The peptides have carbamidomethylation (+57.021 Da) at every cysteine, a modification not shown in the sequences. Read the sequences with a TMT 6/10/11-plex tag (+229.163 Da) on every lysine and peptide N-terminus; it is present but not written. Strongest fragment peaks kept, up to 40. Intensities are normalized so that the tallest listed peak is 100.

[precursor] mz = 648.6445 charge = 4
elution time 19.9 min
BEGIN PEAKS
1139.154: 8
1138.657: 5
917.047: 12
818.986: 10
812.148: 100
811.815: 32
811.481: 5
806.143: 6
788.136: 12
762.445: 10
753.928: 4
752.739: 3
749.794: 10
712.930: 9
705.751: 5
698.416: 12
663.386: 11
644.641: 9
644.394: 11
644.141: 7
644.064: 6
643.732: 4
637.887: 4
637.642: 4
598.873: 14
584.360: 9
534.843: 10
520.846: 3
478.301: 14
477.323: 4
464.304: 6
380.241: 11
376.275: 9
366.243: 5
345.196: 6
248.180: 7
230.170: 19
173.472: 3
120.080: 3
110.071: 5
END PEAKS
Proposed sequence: N[Deamidated]GKPVIQVEFKGETK
Conf.: 99%
Modified residues: deamidation on N1
Calculated mass: 2590.5506 Da
Precursor mass error: -0.6 ppm
Intensity explained: 51%
Bond coverage: 9 of 14
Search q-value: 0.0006
Observed mass: 2590.549 Da
Marked peaks: y1 (376.28) | y2 (477.32) | y4 (663.39) | y6^2 (584.36) | y8^2 (698.42) | y9^2 (762.45) | y10^2 (818.99) | y12^2 (917.05) | y14^3 (749.79) | b1 (345.20) | b3^2 (380.24) | b5^2 (478.30) | b6^2 (534.84) | b7^2 (598.87) | b9^2 (712.93) | b11^3 (643.73) | b13^3 (705.75) | y9-17^2 (753.93) | precursor-18^4 (644.14) | precursor-17^4 (644.39) | imm(F) (120.08) | whole tag (230.17) | b11^3+i (644.06) | precursor-17^4+i (644.64)

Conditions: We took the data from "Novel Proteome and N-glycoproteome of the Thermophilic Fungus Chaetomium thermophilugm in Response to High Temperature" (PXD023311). Sample from Thermochaetoides thermophila. Recorded for this sample: strain: CGMCC 3.17990; material: mycelium; medium: CCM medium; time: 3 days growth; temperature: 30, 50 and 55 °C mixed in one TMT set; fraction: 9. The peptides result from digestion with trypsin. How were the spectra acquired? On Q Exactive Plus, using HCD.